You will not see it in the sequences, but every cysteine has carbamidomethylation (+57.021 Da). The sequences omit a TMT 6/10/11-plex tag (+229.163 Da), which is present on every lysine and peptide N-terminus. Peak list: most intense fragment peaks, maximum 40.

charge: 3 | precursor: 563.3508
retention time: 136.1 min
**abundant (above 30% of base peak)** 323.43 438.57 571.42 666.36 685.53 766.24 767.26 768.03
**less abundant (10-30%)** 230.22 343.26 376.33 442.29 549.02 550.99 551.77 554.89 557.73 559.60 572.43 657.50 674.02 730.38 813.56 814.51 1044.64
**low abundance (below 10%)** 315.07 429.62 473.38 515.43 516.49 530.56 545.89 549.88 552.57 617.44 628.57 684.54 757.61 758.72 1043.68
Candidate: ILDLETELRK (99%)
Molecular formula: C70[13C]8H136N16[15N]2O22; Monoisotopic mass: 1687.0286 Da; Precursor error: +1.2 ppm; Intensity explained: 44%; Cleavages seen: 6 of 9; From protein: Protein BCAP (ODF2L, Q9ULJ1); Organism: Homo sapiens; Stretches of unproven order: L2-D3, T6-E7, L8-R9
Explained peaks:
- y5++, 438.57
- y3++, 323.43
- b3+, 571.42
- b4-H2O+, 666.36
- y1+, 376.33
- b5+, 813.56
- y7++, 559.60
- b1+, 343.26
- precursor-H2O+++, 557.73
- y2-NH3+, 515.43
- b7+, 1043.68
- y4-NH3+, 757.61
- b4+, 684.54
- y3-NH3+, 628.57

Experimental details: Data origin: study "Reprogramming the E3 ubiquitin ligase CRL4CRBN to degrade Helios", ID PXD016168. Source organism: Homo sapiens. Cleavage enzyme: trypsin. The spectra come from Orbitrap Fusion Lumos, and fragmentation was by CID. MS2 resolution: low (0.5 m/z tolerance).